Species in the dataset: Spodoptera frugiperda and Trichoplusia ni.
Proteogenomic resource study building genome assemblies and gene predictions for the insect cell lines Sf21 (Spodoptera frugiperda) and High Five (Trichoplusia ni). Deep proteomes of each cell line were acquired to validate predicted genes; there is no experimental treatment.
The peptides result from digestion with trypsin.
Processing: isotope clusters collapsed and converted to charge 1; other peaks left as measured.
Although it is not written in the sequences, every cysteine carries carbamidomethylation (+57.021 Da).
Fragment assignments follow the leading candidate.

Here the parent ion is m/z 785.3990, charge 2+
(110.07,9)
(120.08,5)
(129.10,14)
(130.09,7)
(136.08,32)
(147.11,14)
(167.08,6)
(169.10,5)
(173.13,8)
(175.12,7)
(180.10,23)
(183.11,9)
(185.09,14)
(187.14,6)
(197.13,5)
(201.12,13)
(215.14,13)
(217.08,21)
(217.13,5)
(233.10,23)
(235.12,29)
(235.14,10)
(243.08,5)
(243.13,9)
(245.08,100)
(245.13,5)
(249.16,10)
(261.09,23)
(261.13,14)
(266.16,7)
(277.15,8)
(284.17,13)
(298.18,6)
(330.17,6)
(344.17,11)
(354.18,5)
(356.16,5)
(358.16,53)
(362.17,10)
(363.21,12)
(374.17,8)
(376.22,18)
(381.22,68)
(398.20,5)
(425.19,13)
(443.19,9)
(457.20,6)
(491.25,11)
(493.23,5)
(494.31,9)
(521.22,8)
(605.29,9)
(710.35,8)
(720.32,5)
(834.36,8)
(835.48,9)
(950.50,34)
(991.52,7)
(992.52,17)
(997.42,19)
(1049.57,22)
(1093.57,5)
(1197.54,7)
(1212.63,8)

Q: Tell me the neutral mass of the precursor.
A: Multiplying (m/z − 1.00728) by 2 gives a neutral mass of 1568.783 Da.

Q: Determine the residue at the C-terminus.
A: Lysine, i.e. K.

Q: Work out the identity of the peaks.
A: y1 +K 147.11, y2 +H 284.17, y3 +P 381.22, y4 +L 494.31, y8 835.48, y9 +N[+0.9840] 950.50, y10 +V 1049.57, y11 +Y 1212.63, b2 +DE 245.08, b3 +L 358.16, b4 +Y 521.22, y1-H2O 129.10, y1-NH3 130.09, y2-H2O 266.16, y3-H2O 363.21, a2 217.08, a3 330.17, a4 493.23, EL-CO internal 215.14, PH internal 235.12, EL internal 243.13, LY-CO internal 249.16, LY internal 277.15, LYVN[+0.9840] internal 491.25, imm. H 110.07, imm. Y 136.08

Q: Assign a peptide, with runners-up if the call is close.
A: DELYVN[+0.9840]GGQVLPHK (0.98)

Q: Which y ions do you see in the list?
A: y1, y2, y3, y4, y8, y9, y10 and y11.